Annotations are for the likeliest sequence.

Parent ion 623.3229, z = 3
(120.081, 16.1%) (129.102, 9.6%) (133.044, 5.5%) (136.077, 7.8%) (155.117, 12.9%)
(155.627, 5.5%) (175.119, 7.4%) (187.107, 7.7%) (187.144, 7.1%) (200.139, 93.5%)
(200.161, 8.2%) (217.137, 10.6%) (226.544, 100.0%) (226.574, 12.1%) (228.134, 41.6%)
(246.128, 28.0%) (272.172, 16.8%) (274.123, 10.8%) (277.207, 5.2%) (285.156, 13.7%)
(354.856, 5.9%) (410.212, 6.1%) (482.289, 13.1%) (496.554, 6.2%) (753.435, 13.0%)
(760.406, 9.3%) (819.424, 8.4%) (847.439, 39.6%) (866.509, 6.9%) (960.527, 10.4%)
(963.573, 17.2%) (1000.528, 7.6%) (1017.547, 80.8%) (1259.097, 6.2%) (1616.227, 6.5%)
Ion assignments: {"133.044": "a1", "175.119": "y1", "246.128": "a2", "274.123": "b2", "482.289": "y4", "753.435": "y7", "847.439": "b16^2", "866.509": "y8", "963.573": "y9"}
Putative IDs:
#1 C[Carbamidomethyl]IMITGDNPLTAVHVAR	0.90
Mods: carbamidomethylation on C1
Molecular formula: C79H134N24O24S2
Theoretical neutral mass: 1866.9444 Da
Mass error: +1.3 ppm
Matched intensity: 22%
Bond coverage: 6 of 16
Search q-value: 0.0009
Neutral mass: 1866.947 Da
Order not shown by the fragments: C1-I2, M3-N8, T11-V13, H14-A16
Probably co-isolated: NIGISNFNIPR (2+), giving b2 228.134, y2 272.172, b3 285.156, y6 760.406, y8 960.527, y9 1017.547

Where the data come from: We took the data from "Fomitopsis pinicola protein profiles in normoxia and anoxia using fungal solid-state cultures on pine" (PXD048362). The sample was obtained from Fomitopsis pinicola. Digestion enzyme: trypsin. Instrument | Orbitrap Exploris 480.